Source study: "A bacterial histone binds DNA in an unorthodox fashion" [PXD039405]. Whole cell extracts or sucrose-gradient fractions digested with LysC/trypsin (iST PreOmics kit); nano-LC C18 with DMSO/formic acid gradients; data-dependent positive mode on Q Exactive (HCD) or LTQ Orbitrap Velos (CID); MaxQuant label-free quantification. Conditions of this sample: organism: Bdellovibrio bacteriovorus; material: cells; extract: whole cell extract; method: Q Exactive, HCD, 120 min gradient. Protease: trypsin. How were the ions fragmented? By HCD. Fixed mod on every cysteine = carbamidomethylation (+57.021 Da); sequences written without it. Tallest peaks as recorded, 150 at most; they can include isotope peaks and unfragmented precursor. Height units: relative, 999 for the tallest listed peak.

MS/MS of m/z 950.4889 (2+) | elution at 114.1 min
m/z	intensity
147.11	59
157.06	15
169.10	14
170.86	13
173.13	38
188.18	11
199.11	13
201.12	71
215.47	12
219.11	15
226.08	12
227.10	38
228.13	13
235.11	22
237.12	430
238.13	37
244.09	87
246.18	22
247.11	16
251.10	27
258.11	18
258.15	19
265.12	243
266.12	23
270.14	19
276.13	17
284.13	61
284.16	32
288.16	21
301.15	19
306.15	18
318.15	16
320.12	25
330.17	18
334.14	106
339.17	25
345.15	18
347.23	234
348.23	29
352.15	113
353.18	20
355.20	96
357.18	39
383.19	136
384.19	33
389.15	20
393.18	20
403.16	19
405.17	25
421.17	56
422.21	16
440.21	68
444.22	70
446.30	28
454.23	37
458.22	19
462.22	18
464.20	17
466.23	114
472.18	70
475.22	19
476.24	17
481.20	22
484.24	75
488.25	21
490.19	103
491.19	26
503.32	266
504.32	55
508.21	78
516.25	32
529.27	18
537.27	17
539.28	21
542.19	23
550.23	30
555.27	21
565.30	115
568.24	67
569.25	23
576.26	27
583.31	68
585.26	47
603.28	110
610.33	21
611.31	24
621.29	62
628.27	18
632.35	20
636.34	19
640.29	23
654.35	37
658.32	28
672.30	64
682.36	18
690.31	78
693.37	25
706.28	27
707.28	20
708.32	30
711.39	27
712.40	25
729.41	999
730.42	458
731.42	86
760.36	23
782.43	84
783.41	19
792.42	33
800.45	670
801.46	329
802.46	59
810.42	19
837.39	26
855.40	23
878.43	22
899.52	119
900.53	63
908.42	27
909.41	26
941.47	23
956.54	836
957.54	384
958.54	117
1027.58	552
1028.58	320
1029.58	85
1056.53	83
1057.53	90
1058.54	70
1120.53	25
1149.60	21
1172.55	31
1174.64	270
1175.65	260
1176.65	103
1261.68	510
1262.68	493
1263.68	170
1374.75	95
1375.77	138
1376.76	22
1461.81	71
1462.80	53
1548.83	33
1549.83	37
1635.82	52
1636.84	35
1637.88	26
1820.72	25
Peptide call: TYSSSLSFAGVAPEGVTVK, 99%
Mods: none
Molecular formula: C85H134N20O29
Calculated mass: 1898.9626 Da
Precursor mass error: +0.4 ppm
Share of listed intensity explained: 77%
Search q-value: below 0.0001
Species: Bdellovibrio bacteriovorus
Interpreted peaks: y7 = 729.41, y10 = 956.54, y8 = 800.45, y11 = 1027.58, y13 = 1261.68, y13 13C = 1262.68, y7 13C = 730.42, a2 = 237.12, y10 13C = 957.54, y8 13C = 801.46, y11 13C = 1028.58, y12 = 1174.64, y5 = 503.32, y12 13C = 1175.65, b2 = 265.12, y3 = 347.23, y13 13C2 = 1263.68, y14 13C = 1375.77, int PEGV = 383.19, y9 = 899.52, y10 13C2 = 958.54, b3 = 352.15, b3-H2O = 334.14, y12 13C2 = 1176.65, y14 = 1374.75, y7 13C2 = 731.42, y11 13C2 = 1029.58, y8-H2O = 782.43, b5-H2O = 508.21, int PEGVT = 484.24, y15 = 1461.81, int SL = 201.12, int PEGVTV = 583.31, y9 13C = 900.53, b6-H2O = 621.29, int PEG = 284.13, y1 = 147.11, y8 13C2 = 802.46, b4-H2O = 421.17, y5 13C = 504.32, y15 13C = 1462.80, int SL-CO = 173.13, int PE = 227.10, y16 13C = 1549.83, a2 13C = 238.13, int PEGV 13C = 384.19, y16 = 1548.83, b7-H2O = 708.32, y3 13C = 348.23, y4 = 446.30, int YS = 251.10, b2 13C = 266.12, int SF = 235.11, y2 = 246.18, int SSL = 288.16, y6 = 632.35, int SSL-H2O = 270.14, int GVT = 258.15, int SFA = 306.15, int FAG = 276.13, b2-H2O = 247.11, int FA = 219.11, int AP = 169.10, int AGV = 228.13, int PE-CO = 199.11